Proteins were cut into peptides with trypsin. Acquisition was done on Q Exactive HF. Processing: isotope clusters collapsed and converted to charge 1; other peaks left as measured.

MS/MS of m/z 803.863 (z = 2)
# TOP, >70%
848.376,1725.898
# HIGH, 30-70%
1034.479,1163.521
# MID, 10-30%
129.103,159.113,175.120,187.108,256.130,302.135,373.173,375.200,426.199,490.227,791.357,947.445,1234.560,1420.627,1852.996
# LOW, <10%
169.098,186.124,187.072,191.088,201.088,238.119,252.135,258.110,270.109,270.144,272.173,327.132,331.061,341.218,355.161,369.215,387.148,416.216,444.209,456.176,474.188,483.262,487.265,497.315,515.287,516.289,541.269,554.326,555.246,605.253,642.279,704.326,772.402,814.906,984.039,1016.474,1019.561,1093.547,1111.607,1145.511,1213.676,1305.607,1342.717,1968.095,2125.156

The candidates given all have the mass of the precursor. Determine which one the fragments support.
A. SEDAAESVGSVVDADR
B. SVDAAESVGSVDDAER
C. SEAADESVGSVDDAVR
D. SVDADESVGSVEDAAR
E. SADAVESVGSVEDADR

Choice B, SVDAAESVGSVDDAER. Counting the matched b and y ions gives 2 for A, 17 for B, 2 for C, 7 for D and 9 for E.

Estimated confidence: near certain
Marked peaks:
y1	175.120
y3	375.200
y4	490.227
y5	605.253
y6	704.326
y7	791.357
y8	848.376
y9	947.445
y10	1034.479
y11	1163.521
y12	1234.560
y13	1305.607
y14	1420.627
b2	187.108
b3	302.135
b4	373.173
b5	444.209
y10-18	1016.474
y11-18	1145.511
b2-18	169.098
b4-18	355.161
b5-18	426.199
b6-18	555.246
b7-18	642.279
a2	159.113
a5	416.216
internal-DA	187.072
internal-AE	201.088
internal-DAA	258.110